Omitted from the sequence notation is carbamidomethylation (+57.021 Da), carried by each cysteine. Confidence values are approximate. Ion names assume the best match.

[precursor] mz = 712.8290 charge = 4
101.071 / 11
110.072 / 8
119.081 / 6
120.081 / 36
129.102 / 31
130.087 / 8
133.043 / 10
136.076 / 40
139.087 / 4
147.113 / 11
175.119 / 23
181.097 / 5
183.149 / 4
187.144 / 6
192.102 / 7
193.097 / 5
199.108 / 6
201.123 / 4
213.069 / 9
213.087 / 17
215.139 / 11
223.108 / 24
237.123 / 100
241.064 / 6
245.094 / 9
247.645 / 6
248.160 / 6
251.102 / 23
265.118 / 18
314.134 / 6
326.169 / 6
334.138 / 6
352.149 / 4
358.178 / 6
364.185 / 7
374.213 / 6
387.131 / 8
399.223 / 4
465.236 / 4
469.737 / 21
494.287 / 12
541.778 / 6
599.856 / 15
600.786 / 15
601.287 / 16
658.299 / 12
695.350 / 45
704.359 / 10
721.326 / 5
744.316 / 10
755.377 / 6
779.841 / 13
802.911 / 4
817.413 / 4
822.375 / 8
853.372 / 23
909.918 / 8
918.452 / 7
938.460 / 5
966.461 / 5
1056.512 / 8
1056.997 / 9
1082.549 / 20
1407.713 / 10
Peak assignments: imm(F) 120.081; a1 133.043; imm(Y) 136.076; y1 175.119; y3²⁺ 247.645; internal-PM[+15.9949]L 358.178; internal-M[+15.9949]LI 374.213; b3 387.131; y7²⁺ 469.737; y3 494.287; y9²⁺ 600.786; y9²⁺+i 601.287; y10²⁺ 658.299; y5-NH3 721.326; y12²⁺ 744.316; y13²⁺ 779.841; y6-NH3 822.375; y14²⁺ 853.372; y15²⁺ 909.918; y7 938.460; y16²⁺ 966.461
Sequence: CPEGTKPM[+15.9949]LIFAGDDFDVTEDYRR 90%
Modifications: oxidation on M8
Chemical formula: C123H186N32O42S2
Monoisotopic mass: 2847.2844 Da
Precursor mass error: +0.9 ppm
Share of listed intensity explained: 35%
Cleavages seen: 11 of 23
Protein's organism: Homo sapiens
Observed mass: 2847.287 Da

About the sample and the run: Sample from Homo sapiens. Sample conditions: strain: primary human umbilical vein endothelial cells (HUVEC); material: cells; extract: nuclear protein fraction; treatment: untreated control; method: Q Exactive, data-dependent label-free. Proteins were digested with trypsin. Fragmentation technique: HCD.